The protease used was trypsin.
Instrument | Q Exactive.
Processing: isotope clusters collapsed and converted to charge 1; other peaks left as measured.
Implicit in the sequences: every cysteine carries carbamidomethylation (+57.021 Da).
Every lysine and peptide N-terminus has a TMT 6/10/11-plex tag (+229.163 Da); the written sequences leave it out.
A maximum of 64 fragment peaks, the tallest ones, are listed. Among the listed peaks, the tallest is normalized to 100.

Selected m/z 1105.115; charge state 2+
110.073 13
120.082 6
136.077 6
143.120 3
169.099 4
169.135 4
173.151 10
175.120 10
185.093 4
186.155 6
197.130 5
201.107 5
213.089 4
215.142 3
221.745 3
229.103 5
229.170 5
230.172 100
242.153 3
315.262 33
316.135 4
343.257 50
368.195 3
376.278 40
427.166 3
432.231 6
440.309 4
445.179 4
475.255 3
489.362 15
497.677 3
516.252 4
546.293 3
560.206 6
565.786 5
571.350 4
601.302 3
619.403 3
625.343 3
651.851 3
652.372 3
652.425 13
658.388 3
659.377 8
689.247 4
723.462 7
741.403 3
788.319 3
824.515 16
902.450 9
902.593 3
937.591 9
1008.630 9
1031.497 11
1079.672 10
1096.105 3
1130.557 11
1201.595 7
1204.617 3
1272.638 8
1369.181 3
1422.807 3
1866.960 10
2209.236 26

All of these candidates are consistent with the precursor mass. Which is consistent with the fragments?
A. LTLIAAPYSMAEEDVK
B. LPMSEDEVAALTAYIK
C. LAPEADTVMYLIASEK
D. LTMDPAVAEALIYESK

Option B.

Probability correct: 99%
Labelled peaks:
- 136.077: imm Y
- 197.130: internal LT-H2O
- 201.107: internal PM-CO
- 215.142: internal LT
- 229.103: internal PM
- 230.172: tag ion
- 242.153: internal VAA
- 315.262: a1
- 316.135: internal PMS
- 343.257: b1
- 376.278: y1
- 440.309: b2
- 445.179: internal PMSE
- 489.362: y2
- 560.206: internal PMSED
- 571.350: b3
- 652.425: y3
- 658.388: b4
- 689.247: internal PMSEDE
- 723.462: y4
- 824.515: y5
- 902.450: b6
- 937.591: y6
- 1008.630: y7
- 1031.497: b7
- 1079.672: y8
- 1096.105: precursor-H2O^2
- 1130.557: b8
- 1201.595: b9
- 1272.638: b10
- 1422.807: y11
- 1866.960: y15
- 2209.236: precursor